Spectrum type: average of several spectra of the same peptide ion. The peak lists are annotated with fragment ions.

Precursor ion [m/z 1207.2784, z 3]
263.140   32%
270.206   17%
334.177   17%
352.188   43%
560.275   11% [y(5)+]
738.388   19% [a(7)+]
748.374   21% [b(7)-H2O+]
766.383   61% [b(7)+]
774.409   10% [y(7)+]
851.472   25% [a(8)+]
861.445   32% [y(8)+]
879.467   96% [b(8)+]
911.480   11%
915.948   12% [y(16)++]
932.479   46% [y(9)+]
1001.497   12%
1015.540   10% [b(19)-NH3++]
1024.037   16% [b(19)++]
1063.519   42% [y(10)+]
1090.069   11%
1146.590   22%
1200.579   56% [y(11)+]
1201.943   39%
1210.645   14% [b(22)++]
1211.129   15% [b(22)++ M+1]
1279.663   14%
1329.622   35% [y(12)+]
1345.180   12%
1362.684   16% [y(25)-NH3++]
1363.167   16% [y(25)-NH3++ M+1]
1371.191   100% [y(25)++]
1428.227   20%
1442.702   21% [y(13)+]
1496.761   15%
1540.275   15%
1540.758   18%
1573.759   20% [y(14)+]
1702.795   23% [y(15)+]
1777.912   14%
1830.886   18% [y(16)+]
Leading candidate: LATQQSHIPAKTVEDAVKEMLEHMASTLAQGER
Chance of being right: 0.90
PTMs: none | Chemical formula: C153H255N45O52S2 | From protein: Integration host factor subunit beta (ihfB, P0A6Y1) | Residues: 10-42 | Organism: Escherichia coli | Residues whose order the peaks leave open: L1-H7, P9-V17, T27-L28, A29-R33

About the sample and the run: The sample was obtained from Escherichia coli. The method of fragmentation was HCD.